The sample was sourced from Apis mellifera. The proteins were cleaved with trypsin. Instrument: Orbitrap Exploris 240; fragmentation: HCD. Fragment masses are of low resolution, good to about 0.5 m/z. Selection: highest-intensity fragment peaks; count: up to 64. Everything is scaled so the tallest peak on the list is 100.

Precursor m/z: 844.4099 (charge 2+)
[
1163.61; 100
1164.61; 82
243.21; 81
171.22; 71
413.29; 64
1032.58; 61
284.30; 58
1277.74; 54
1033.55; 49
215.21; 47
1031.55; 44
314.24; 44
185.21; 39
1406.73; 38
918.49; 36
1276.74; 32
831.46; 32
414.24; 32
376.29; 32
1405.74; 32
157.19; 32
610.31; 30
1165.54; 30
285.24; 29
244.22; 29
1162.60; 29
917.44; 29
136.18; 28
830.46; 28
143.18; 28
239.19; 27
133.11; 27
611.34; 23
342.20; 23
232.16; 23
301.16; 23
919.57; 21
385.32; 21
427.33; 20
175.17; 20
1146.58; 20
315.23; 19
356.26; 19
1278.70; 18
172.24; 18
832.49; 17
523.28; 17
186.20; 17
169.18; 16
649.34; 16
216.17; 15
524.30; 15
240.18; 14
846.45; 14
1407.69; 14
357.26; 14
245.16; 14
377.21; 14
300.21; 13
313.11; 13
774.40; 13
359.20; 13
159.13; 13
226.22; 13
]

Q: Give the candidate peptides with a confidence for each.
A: VAIEIMNSGYSFGSGR
Chance of being right: 99%
Next best: none close

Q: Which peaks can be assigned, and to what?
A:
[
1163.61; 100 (?)
1164.61; 82 (?)
243.21; 81 (?)
171.22; 71 (b2)
413.29; 64 (b4)
1032.58; 61 (?)
284.30; 58 (b3)
1277.74; 54 (?)
1033.55; 49 (?)
215.21; 47 (y2-NH3)
1031.55; 44 (y10)
314.24; 44 (?)
185.21; 39 (?)
1406.73; 38 (?)
918.49; 36 (?)
1276.74; 32 (?)
831.46; 32 (?)
414.24; 32 (?)
376.29; 32 (y4)
1405.74; 32 (?)
157.19; 32 (y1-H2O)
610.31; 30 (y6)
1165.54; 30 (?)
285.24; 29 (?)
244.22; 29 (?)
1162.60; 29 (y11)
917.44; 29 (y9)
136.18; 28 (immonium Y)
830.46; 28 (y8)
143.18; 28 (a2)
239.19; 27 (?)
133.11; 27 (?)
611.34; 23 (?)
342.20; 23 (?)
232.16; 23 (y2)
301.16; 23 (y3-H2O)
919.57; 21 (?)
385.32; 21 (a4)
427.33; 20 (?)
175.17; 20 (y1)
1146.58; 20 (?)
315.23; 19 (?)
356.26; 19 (?)
1278.70; 18 (?)
172.24; 18 (?)
832.49; 17 (?)
523.28; 17 (y5)
186.20; 17 (?)
169.18; 16 (?)
649.34; 16 (?)
216.17; 15 (?)
524.30; 15 (?)
240.18; 14 (?)
846.45; 14 (?)
1407.69; 14 (?)
357.26; 14 (?)
245.16; 14 (?)
377.21; 14 (?)
300.21; 13 (?)
313.11; 13 (?)
774.40; 13 (?)
359.20; 13 (y4-NH3)
159.13; 13 (?)
226.22; 13 (?)
]

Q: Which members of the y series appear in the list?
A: y1, y2, y4, y5, y6, y8, y9, y10 and y11.